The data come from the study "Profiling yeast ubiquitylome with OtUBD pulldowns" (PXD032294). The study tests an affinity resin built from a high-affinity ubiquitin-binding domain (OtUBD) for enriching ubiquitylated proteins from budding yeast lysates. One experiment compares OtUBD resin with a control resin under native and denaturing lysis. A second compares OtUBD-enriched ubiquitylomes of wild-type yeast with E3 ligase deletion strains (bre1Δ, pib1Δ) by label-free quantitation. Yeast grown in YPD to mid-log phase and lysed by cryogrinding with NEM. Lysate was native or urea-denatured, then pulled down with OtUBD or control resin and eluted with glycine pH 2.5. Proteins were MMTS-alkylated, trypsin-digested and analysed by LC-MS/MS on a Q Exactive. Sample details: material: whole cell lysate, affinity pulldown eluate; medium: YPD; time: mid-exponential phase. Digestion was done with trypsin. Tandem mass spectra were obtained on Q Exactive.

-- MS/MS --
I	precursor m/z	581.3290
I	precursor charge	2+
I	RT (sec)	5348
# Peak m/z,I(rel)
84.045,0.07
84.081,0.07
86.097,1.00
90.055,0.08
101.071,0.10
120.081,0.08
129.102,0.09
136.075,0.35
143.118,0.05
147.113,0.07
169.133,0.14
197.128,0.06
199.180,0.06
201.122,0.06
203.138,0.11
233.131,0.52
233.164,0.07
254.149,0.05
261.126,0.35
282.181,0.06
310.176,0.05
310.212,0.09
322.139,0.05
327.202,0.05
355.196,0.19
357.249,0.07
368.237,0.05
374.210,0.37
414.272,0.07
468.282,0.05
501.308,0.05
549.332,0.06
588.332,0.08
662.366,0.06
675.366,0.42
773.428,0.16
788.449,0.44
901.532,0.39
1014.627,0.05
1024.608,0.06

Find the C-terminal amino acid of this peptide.
Lysine [K].

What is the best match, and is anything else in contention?
M[Oxidation]LLISSSGPIK (firm)

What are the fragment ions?
m/z 147.113: y1
m/z 357.249: y3
m/z 414.272: y4
m/z 588.332: y6
m/z 675.366: y7
m/z 788.449: y8
m/z 901.532: y9
m/z 1014.627: y10
m/z 261.126: b2
m/z 374.210: b3
m/z 129.102: y1-H2O
m/z 197.128: b2-CH4SO
m/z 310.212: b3-CH4SO
m/z 233.131: a2
m/z 549.332: precursor-CH4SO 2+
m/z 201.122: int. IS
m/z 355.196: int. SGPI
m/z 84.081: immonium K-NH3
m/z 86.097: immonium L/I

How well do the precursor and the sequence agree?
Using the theoretical m/z of 581.3310, one obtains an error of -3.5 ppm.

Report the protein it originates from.
Fatty acid synthase subunit alpha (FAS2, P19097), residues 1289 to 1299.

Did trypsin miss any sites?
Missed sites: 0.